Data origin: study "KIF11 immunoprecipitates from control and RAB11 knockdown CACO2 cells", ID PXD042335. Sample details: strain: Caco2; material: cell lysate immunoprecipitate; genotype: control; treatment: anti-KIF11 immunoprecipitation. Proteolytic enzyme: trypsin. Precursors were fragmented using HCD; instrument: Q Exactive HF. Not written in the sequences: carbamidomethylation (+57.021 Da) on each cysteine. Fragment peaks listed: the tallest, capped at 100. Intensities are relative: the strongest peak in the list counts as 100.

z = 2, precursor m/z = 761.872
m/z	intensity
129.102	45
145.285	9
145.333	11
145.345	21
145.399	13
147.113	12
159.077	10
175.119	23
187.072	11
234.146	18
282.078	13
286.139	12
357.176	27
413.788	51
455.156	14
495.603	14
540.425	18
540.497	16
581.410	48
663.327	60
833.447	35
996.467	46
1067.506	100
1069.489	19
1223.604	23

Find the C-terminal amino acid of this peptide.
K, lysine.

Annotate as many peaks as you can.
mz,ion
147.113,y1 +K
234.146,y2 +S
663.327,y7
833.447,y9 +GI
996.467,y10 +M(diox)
1067.506,y11 +A
1223.604,y13 +GV
187.072,b2 +AD
357.176,b4 +IG
129.102,y1-H2O
159.077,a2
286.139,internal DIG

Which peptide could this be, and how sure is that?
{"ADIGVAM(diox)GIAGSDVSK": 0.90}

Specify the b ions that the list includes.
b2 and b4.

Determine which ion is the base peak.
Ion: y11. m/z: 1067.506. Corresponds to the last 11 residues (AMGIAGSDVSK), charge 1+.